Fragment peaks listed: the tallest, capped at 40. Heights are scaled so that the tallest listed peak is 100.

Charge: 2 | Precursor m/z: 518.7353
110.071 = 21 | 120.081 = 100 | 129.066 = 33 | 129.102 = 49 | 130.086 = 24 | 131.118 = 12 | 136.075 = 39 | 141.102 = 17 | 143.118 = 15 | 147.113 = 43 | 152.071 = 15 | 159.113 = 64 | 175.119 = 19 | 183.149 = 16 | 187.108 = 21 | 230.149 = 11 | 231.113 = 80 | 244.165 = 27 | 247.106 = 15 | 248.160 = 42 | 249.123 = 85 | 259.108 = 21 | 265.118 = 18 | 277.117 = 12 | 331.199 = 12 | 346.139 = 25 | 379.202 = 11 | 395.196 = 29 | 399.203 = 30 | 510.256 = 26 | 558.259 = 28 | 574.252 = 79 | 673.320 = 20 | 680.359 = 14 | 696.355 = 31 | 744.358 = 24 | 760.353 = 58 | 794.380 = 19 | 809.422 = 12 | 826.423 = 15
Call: EFSVYM[Dioxidation]TK
Match probability: 60%
Observed mass: 1035.456 Da
Marked peaks:
120.08 imm. F
129.10 y1-H2O
130.09 y1-NH3
136.08 imm. Y
147.11 y1
159.11 internal SV-CO
187.11 internal SV
230.15 y2-H2O
248.16 y2
249.12 a2
259.11 b2-H2O
277.12 b2
346.14 b3-H2O
574.25 y4
673.32 y5
760.35 y6

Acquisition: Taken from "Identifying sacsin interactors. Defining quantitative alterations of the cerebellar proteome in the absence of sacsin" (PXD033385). The study covers Homo sapiens and Mus musculus. Sample details: strain: C57BL/6; material: cerebellum; genotype: wild type; extract: whole tissue lysate (8 M urea); method: Orbitrap Exploris 480. Proteins were proteolysed with trypsin. Fragmentation by HCD.